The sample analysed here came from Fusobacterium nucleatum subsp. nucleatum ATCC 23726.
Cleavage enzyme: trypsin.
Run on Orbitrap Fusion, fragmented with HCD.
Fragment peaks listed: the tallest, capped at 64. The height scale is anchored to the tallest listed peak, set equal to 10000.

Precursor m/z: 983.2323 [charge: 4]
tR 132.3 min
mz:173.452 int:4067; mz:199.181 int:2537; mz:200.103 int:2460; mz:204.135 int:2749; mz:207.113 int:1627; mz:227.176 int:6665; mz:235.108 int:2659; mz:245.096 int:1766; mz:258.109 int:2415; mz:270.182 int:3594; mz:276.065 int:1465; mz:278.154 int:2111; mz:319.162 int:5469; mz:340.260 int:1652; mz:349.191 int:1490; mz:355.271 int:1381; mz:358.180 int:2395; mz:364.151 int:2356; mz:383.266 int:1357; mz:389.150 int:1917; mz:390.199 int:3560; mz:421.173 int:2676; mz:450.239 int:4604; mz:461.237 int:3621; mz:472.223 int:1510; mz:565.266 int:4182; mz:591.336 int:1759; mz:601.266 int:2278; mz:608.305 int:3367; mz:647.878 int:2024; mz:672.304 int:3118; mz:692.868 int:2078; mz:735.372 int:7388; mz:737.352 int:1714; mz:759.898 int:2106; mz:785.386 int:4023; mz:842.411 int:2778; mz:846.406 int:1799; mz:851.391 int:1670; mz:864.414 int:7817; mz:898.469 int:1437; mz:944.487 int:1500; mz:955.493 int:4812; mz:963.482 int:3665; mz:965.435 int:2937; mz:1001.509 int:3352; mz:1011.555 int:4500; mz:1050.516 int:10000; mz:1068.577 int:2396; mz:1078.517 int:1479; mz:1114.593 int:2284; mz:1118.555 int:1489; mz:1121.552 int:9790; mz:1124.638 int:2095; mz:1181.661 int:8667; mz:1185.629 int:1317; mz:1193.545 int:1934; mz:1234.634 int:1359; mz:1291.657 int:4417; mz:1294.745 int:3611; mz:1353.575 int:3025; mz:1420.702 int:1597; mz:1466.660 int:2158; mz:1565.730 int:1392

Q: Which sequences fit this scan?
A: VGIIGAGTM(+15.99)GAGIAQAFAQTEGFTVVLC(+57.02)DINNEFAAN(+0.98)GK, 98%

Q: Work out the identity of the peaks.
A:
ion	m/z
y2	204.135
y3	319.162
y4	390.199
y5	461.237
y6	608.305
y7	737.352
y8	851.391
y9	965.435
y10	1078.517
y11	1193.545
y12	1353.575
y13	1466.660
y14	1565.730
b3	270.182
b4	383.266
b11	944.487
b12	1001.509
b13	1114.593
b14	1185.629
a4	355.271
internal-AAN(+0.98)	258.109
internal-LC(+57.02)D	389.150

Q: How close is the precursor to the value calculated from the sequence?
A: The error is +0.6 ppm, given a calculated m/z of 983.2317.

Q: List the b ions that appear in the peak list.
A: b3, b4, b11, b12, b13 and b14.

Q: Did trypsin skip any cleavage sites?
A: No missed cleavages.